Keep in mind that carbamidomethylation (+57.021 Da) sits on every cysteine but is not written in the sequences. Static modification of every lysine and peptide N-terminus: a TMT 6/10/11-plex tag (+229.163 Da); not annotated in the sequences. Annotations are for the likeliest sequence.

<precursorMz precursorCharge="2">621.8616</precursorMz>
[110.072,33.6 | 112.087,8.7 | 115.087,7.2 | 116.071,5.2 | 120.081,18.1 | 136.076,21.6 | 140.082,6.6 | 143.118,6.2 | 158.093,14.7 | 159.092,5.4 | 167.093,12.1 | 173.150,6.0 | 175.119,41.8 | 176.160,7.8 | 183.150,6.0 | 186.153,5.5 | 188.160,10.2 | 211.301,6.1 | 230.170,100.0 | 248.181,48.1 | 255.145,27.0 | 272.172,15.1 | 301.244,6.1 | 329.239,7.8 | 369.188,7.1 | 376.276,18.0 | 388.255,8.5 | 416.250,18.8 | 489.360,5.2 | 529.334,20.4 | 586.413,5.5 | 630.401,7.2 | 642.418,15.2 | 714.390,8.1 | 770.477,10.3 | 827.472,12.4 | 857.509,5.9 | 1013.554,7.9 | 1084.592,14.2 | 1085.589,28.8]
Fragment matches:
175.12 y1 +R
272.17 y2 +P
714.39 y6
827.47 y7 +L
416.25 b1 +W
529.33 b2 +L
642.42 b3 +L
770.48 b4 +Q
857.51 b5 +S
158.09 y1-17
255.15 y2-17
369.19 y3-17
388.26 a1
112.09 Imm-R-17
159.09 Imm-W
230.17 whole tag
Putative peptide: WLLQSNPR
Assignment confidence: 99%
Not ruled out: none in contention
Modified residues: only the fixed ones
Share of listed intensity explained: 51%
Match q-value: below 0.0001

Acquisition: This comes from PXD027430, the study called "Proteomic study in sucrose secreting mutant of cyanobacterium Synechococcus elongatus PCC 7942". Sample organism: Synechococcus elongatus PCC 7942 = FACHB-805. Conditions of this sample: strain: PCC 7942. Digestion: trypsin. The data come from Q Exactive HF.